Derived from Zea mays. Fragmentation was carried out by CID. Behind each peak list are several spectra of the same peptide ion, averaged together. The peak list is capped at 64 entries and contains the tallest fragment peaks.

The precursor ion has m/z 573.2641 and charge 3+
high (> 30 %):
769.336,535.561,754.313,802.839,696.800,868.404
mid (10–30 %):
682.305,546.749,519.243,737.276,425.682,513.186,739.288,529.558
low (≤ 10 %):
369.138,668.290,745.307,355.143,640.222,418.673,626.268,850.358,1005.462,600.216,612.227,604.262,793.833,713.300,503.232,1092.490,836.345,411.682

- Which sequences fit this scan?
  LPDGGADSHVSYTQDR, 0.99

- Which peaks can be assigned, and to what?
  425.682 b9^2 | 503.232 y8^2 | 513.186 internal PDGGAD | 519.243 y4 | 535.561 y15^3 | 546.749 y9^2 | 604.262 y10^2 | 626.268 b7 | 668.290 y12^2 | 682.305 y5 | 696.800 y13^2 | 713.300 b8 | 745.307 y14-18^2 | 754.313 y14^2 | 769.336 y6 | 793.833 y15-18^2 | 802.839 y15^2 | 850.358 b9 | 868.404 y7 | 1005.462 y8 | 1092.490 y9